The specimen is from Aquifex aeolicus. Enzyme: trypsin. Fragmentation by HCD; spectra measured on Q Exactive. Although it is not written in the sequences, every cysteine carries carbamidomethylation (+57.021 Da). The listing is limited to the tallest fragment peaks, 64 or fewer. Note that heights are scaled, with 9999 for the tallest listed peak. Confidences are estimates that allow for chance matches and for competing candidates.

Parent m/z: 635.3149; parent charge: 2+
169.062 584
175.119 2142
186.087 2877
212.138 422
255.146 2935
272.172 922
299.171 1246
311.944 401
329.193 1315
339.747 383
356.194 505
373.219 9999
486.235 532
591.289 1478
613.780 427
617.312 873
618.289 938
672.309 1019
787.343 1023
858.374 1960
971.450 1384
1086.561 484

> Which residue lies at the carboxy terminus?
R, that is, arginine.

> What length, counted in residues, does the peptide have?
Length: 12 residues.

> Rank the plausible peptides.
{"GQIIADGHSTDR": "high, 99%"}

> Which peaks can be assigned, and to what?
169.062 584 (b2-NH3)
175.119 2142 (y1)
186.087 2877 (b2)
212.138 422 (?)
255.146 2935 (?)
272.172 922 (?)
299.171 1246 (b3)
311.944 401 (?)
329.193 1315 (?)
339.747 383 (?)
356.194 505 (?)
373.219 9999 (?)
486.235 532 (y9^2+)
591.289 1478 (?)
613.780 427 (?)
617.312 873 (?)
618.289 938 (?)
672.309 1019 (y6)
787.343 1023 (y7)
858.374 1960 (y8)
971.450 1384 (y9)
1086.561 484 (?)

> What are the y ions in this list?
y1, y6, y7, y8 and y9.

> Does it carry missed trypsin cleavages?
The peptide contains none.